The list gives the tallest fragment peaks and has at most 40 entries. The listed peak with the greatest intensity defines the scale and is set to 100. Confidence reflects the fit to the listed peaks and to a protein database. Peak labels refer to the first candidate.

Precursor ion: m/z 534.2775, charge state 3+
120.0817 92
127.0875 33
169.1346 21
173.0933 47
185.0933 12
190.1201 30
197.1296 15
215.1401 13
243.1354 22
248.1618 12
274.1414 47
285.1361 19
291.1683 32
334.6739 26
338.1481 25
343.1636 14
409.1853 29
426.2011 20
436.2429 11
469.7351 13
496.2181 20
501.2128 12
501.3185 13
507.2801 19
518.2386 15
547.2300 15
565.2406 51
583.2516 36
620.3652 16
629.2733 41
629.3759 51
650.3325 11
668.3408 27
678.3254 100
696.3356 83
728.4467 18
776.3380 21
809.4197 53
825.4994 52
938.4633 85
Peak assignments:
  501.3185 y4
  629.3759 y5 +Q
  728.4467 y6 +V
  825.4994 y7 +P
  285.1361 b2 +HF
  501.2128 b4 +TD
  629.2733 b5 +Q
  776.3380 b6 +F
  120.0817 immonium F
Hits:
#1 HFTDQFPVQLNVR: very high, 99%
Modifications: none
Molecular formula: C73H109N21O20
Theoretical neutral mass: 1599.8158 Da
Share of listed intensity explained: 25%
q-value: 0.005
Stretches of unproven order: H1-F2, T3-D4, L10-R13

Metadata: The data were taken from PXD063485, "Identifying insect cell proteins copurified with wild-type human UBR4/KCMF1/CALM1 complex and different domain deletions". Sample: Trichoplusia ni. The peptides come from proteins digested with trypsin. The fragmentation method was HCD, and the measurements were made on Orbitrap Exploris 480.